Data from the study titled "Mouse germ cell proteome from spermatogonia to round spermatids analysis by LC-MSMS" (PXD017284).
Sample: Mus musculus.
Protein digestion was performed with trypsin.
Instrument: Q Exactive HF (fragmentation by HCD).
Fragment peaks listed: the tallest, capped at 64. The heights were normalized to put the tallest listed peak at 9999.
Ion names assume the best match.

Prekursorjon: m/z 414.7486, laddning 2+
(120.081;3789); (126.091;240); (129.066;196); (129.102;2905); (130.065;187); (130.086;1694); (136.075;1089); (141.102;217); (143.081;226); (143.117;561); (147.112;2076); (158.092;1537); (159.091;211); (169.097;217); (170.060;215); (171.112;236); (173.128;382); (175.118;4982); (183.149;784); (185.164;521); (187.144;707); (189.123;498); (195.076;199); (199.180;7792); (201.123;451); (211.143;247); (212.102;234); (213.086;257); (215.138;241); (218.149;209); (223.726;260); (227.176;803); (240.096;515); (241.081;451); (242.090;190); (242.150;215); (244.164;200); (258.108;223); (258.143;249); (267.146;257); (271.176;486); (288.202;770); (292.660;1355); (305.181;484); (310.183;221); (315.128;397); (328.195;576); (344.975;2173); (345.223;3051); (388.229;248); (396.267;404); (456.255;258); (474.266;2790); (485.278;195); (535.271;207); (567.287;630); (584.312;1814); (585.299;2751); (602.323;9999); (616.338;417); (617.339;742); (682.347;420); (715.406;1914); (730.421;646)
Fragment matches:
175.12 → y1 +R
288.20 → y2 +L
345.22 → y3 +G
474.27 → y4 +E
602.32 → y5 +Q
715.41 → y6 +I
227.18 → b2 +LI
158.09 → y1-NH3
271.18 → y2-NH3
328.20 → y3-NH3
456.26 → y4-H2O
584.31 → y5-H2O
585.30 → y5-NH3
292.66 → y5-H2O²⁺
199.18 → a2
143.12 → internal GL-CO
171.11 → internal GL
240.10 → internal QE-H2O
242.15 → internal IQ
258.11 → internal QE
315.13 → internal QEG
Likeliest peptide: LIQEGLR
Reliability: 50%
Runners-up: LLQEGLR 50%
Leucine and isoleucine cannot be told apart here.
Measured neutral mass: 827.483 Da